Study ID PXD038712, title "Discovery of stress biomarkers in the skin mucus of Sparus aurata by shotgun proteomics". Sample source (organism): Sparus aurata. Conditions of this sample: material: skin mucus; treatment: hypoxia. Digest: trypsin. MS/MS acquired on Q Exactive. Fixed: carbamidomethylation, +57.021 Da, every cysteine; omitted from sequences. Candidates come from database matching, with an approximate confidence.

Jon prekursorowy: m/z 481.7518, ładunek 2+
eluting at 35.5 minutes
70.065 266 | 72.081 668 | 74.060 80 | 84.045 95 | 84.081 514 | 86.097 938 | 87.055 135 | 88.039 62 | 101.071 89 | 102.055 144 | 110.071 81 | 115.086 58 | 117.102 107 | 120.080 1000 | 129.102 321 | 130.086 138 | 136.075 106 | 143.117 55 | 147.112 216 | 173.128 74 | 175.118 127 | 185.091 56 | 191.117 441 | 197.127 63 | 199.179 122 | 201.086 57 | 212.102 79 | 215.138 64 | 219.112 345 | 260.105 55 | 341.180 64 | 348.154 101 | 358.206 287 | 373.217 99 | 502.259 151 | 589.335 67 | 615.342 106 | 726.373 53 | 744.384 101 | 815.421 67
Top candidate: FAELGSPNK
P(correct): 0.99
Modified residues: none
Precursor mass error: +2.2 ppm
Matched intensity: 74%
Backbone bonds with an ion: 6 of 8
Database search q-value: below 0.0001
Order taken from the database: G5-S6, P7-N8
Peak labels: 70.065 -> imm(P); 84.045 -> imm(E-18); 84.081 -> imm(K-17); 86.097 -> imm(L/I); 87.055 -> imm(N); 102.055 -> imm(E); 120.080 -> imm(F); 129.102 -> y1-18; 130.086 -> y1-17; 147.112 -> y1; 185.091 -> int(SP); 191.117 -> a2; 201.086 -> int(AE); 212.102 -> int(PN); 219.112 -> b2; 341.180 -> y3-17; 348.154 -> b3; 358.206 -> y3; 502.259 -> y5; 615.342 -> y6; 726.373 -> y7-18; 744.384 -> y7; 815.421 -> y8